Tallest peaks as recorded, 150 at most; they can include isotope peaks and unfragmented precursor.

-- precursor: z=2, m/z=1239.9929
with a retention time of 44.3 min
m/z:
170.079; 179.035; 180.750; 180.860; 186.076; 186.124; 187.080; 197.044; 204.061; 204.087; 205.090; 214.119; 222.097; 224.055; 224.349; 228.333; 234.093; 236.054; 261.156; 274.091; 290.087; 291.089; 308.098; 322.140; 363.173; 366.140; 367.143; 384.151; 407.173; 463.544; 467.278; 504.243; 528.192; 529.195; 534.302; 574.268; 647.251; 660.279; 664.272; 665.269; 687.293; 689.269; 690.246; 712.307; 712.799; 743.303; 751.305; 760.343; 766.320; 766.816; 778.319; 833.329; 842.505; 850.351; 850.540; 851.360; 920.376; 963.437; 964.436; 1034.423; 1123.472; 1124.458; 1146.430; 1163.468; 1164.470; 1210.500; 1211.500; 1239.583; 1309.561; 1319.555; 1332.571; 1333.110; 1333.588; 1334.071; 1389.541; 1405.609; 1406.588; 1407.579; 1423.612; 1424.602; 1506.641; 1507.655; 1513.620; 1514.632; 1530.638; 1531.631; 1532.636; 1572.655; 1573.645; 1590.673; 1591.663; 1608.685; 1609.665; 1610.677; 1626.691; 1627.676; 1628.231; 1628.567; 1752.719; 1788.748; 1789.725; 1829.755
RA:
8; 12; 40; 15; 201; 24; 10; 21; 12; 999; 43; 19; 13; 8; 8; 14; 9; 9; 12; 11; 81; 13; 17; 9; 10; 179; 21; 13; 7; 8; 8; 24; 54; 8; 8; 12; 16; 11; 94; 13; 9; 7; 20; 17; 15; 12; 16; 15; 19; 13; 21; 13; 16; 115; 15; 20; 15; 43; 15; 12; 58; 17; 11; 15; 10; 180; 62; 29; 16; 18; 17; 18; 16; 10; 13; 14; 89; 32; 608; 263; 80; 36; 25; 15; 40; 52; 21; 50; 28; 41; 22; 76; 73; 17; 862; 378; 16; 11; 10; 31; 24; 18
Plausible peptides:
1. NVSC[Carbamidomethyl]LWC[Carbamidomethyl]NENK, glycosylated (about 1054 Da of glycan, composition uncertain), taking the precursor as the M+1 isotope peak: 90%
Observed mass: 2477.971 Da
Annotated peaks: 261.156 y2 | 504.243 y4 | 664.272 y5 | 850.351 y6 | 963.437 y7 | 1123.472 y8 | 1210.500 y9 | 1309.561 y10 | 214.119 b2 | 574.268 b5 | 760.343 b6 | 920.376 b7 | 1034.423 b8 | 1163.468 b9 | 647.251 y5-17 | 833.329 y6-17 | 1146.430 b9-17 | 186.124 a2 | 186.076 ox HexNAc-H2O | 204.087 ox HexNAc | 366.140 ox HexHexNAc | 528.192 ox Hex2HexNAc | 712.307 Y0^2+ | 1423.612 Y0 | 1626.691 Y1 | 1829.755 Y2 | 187.080 ox HexNAc-H2O M+1 | 205.090 ox HexNAc M+1 | 367.143 ox HexHexNAc M+1 | 529.195 ox Hex2HexNAc M+1 | 665.269 y5 M+1 | 851.360 y6 M+1 | 964.436 y7 M+1 | 1164.470 b9 M+1 | 1211.500 y9 M+1

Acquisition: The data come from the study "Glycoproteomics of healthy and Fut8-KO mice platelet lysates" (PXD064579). Taxonomy: Mus musculus. Sample details: material: platelet lysate; extract: HILIC glycopeptide enrichment of tryptic peptides. Proteolysis: trypsin. The mass spectrometer used was Orbitrap Exploris 480, with HCD as the fragmentation method.